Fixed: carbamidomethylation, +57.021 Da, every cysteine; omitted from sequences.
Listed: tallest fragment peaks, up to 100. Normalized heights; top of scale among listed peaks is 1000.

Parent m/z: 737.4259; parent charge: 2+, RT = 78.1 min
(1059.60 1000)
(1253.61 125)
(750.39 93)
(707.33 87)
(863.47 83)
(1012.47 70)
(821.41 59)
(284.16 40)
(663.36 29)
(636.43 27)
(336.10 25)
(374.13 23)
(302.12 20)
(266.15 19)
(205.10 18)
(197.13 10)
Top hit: ISTLPVISFNIGGR
ID confidence: very likely
Close rivals: n/a
Mods: none | Calculated mass: 1472.8351 Da | Intensity explained: 73% | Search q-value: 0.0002 | Order taken from the database: I1-L4, P5-V6, F9-R14
Interpreted peaks:
ion	m/z
internal PV	197.13
b3-H2O	284.16
y6	663.36
y7	750.39
y8	863.47
y10	1059.60

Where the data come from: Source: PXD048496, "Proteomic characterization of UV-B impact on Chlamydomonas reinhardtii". The sample is from Chlamydomonas reinhardtii. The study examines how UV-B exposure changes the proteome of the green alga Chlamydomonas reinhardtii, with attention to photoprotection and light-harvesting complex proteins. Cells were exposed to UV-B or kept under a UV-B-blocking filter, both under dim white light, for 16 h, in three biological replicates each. Conditions of this sample: material: cells, membrane-enriched pellet; treatment: UV-B; time: 16 h; medium: High Salt Medium. Enzyme: trypsin. Measurements were performed with Q Exactive HF as the instrument.